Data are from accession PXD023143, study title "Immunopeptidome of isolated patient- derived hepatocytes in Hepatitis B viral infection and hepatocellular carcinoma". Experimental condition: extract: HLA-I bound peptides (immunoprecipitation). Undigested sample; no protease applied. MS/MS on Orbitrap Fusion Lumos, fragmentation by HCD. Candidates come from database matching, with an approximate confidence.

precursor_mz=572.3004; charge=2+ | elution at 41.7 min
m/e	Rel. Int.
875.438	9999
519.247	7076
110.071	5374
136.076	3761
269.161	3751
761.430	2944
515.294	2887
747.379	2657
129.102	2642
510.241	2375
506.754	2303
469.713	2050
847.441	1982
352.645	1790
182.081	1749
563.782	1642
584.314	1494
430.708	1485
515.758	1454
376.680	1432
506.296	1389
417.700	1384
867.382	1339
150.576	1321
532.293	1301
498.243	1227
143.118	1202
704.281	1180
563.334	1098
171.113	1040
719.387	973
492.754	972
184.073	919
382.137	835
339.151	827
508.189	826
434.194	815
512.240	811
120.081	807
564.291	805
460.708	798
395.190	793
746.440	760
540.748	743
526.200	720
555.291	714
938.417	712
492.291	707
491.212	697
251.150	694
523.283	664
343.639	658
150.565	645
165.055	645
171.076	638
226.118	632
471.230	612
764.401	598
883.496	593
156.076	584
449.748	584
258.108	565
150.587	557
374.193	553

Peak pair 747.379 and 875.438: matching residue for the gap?
Subtraction gives 128.059, which matches the residue mass of glutamine (Q) (128.059).

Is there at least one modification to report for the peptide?
The answer is no.

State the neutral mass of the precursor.
Using (m/z − 1.00728) × 2, the mass is 1142.586 Da.

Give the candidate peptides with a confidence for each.
NRAELYQHL
ID confidence: almost certain

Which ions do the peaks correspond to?
269.16 → y2 +HL
471.23 → b4
584.31 → b5 +L
747.38 → b6 +Y
374.19 → b6^2+
875.44 → b7 +Q
506.75 → b8^2+ +H
251.15 → y2-H2O
498.24 → b8-NH3^2+
719.39 → a6
847.44 → a7
563.78 → p-NH3^2+
110.07 → immonium H
136.08 → immonium Y